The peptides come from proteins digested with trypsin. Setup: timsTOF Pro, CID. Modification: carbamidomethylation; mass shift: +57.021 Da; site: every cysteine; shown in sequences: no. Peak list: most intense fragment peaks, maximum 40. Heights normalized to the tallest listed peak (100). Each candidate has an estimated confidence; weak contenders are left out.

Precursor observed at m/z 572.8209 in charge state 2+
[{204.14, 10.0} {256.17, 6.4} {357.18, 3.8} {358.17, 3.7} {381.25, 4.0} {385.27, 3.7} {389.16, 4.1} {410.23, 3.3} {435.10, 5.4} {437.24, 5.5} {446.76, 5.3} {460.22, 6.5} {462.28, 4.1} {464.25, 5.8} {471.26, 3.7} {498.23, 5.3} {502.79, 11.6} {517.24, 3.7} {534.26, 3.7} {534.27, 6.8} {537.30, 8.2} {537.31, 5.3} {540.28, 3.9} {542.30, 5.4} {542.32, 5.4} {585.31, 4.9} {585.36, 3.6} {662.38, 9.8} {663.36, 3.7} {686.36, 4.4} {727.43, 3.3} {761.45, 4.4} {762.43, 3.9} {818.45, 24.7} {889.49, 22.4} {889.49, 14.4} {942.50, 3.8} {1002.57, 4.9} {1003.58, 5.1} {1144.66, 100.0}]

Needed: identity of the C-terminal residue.
Lysine, symbol K.

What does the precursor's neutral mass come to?
That works out to 1143.627 Da: (m/z − 1.00728) × 2.

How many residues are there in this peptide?
Residue count: 12.

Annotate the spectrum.
204.14: y2; 256.17: b3; 471.26: b10(2+); 517.24: y5-NH3; 534.26: y5; 537.30: y11(2+); 818.45: y8; 889.49: y9; 1002.57: y10; 1003.58: y10 isotope

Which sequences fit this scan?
{"AAIAGVKDNTGK": "99%"}